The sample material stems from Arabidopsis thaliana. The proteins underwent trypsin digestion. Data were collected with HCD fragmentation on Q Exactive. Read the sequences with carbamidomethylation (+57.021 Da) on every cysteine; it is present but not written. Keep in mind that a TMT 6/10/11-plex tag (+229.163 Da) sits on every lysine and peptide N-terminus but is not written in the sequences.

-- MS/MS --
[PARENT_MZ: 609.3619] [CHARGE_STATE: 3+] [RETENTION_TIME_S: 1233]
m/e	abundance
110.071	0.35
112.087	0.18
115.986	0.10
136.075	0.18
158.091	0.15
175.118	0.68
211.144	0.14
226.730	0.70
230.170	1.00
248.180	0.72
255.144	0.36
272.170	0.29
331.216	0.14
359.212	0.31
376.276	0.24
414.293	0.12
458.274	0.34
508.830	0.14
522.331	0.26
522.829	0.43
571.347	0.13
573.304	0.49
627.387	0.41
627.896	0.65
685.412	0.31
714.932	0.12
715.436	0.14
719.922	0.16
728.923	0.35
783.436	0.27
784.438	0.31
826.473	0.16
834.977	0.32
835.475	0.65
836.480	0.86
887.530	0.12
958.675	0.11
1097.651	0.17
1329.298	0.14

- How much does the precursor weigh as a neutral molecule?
  1825.064 Da, which is the difference m/z − 1.00728 multiplied by 3.

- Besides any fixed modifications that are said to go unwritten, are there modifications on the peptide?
  No.

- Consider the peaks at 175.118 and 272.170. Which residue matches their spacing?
  A residue mass of 97.053, that of proline (P), matches the observed gap of 97.052.

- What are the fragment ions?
  112.087  imm. R-NH3
158.091  y1-NH3
175.118  y1
230.170  tag ion
255.144  y2-NH3
272.170  y2
331.216  a1
359.212  b1
458.274  b2
522.331  b5 2+
573.304  b3
627.387  y9 2+
719.922  b9-NH3 2+
783.436  y7
826.473  b11 2+

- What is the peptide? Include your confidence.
  * EVDIKPVESVPR	confident

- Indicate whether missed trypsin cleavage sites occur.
  None were missed.

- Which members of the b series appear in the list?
  b1, b2, b3, b5 and b11.